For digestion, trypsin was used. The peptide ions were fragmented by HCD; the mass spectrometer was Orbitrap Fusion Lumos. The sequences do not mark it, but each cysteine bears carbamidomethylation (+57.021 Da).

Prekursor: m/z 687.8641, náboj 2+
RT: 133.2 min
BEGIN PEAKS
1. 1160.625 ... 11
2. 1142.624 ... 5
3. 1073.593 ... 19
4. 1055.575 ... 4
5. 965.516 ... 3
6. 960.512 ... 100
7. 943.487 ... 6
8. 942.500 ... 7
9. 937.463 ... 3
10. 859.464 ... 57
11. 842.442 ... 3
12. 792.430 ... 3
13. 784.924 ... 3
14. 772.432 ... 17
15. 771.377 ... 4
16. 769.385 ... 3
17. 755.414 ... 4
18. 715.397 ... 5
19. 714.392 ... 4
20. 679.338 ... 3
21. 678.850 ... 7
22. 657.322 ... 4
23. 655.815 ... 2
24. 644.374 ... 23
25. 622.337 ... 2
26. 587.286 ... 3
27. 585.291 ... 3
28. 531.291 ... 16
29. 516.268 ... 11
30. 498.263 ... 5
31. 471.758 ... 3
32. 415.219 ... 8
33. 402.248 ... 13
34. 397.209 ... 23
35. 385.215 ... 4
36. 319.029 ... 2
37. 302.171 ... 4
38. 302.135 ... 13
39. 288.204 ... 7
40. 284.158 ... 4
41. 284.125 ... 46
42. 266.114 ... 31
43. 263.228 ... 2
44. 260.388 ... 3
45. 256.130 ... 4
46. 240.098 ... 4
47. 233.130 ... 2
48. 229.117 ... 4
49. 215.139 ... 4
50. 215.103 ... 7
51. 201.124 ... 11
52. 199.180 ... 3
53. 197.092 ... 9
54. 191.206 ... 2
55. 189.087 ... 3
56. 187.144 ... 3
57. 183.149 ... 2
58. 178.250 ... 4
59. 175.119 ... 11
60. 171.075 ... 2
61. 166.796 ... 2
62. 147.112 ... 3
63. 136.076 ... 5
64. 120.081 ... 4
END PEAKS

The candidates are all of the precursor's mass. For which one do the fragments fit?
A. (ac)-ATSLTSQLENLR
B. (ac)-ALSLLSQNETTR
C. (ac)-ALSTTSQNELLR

A, (ac)-ATSLTSQLENLR.

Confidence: 0.99
Peaks accounted for: 960.512 -> y_8, 859.464 -> y_7, 284.125 -> b_3-18, 397.209 -> b_4-18, 644.374 -> y_5, 1073.593 -> y_9, 772.432 -> y_6, 531.291 -> y_4, 302.135 -> b_3, 402.248 -> y_3, 201.124 -> int SL, 1160.625 -> y_10, 175.119 -> y_1, 516.268 -> b_5, 197.092 -> b_2-18, 415.219 -> b_4, 288.204 -> y_2, 215.103 -> b_2, 942.500 -> y_8-18, 943.487 -> y_8-17, 1142.624 -> y_10-18, 284.158 -> int TSL-18, 215.139 -> int LT, 302.171 -> int TSL, 842.442 -> y_7-17, 189.087 -> int TS, 585.291 -> b_6-18, 471.758 -> y_8-18^2+, 187.144 -> int LT-28, 622.337 -> y_11-18^2+, 171.075 -> int TS-18